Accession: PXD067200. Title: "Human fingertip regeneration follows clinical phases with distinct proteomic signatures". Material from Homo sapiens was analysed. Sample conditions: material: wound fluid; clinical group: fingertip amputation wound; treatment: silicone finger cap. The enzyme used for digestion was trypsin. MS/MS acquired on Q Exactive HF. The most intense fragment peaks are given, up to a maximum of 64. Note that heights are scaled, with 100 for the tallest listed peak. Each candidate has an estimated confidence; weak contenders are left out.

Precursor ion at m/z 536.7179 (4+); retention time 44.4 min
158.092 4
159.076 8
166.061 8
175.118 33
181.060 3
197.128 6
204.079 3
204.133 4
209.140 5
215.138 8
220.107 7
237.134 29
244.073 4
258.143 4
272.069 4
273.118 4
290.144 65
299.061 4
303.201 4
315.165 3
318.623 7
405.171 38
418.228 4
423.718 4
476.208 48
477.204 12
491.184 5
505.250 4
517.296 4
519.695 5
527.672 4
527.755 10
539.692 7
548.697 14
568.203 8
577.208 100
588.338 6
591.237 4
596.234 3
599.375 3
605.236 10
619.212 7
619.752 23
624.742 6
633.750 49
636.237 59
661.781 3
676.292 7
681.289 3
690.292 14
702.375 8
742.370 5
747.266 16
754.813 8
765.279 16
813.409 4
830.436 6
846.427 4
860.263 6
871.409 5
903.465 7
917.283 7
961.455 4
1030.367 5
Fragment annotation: 158.092 (y1-NH3); 175.118 (y1); 209.140 (a2); 237.134 (b2); 273.118 (y2-NH3); 290.144 (y2); 318.623 (y5++); 405.171 (y3); 476.208 (y4); 491.184 (b7++); 519.695 (b8++); 568.203 (b9-H2O++); 577.208 (b9++); 619.212 (y5-NH3); 624.742 (b10-H2O++); 633.750 (b10++); 636.237 (y5); 681.289 (b11-H2O++); 690.292 (b11++); 747.266 (y6-H2O); 754.813 (b12++); 765.279 (y6)
Ranked matches: {"VHTEC[Carbamidomethyl]C[Carbamidomethyl]H[Carbamidomethyl]GDLLEC[Carbamidomethyl]ADDR": 0.60, "VHTE[Carbamidomethyl]C[Carbamidomethyl]C[Carbamidomethyl]HGDLLEC[Carbamidomethyl]ADDR": 0.10}
Localization is not certain.
Neutral mass: 2142.842 Da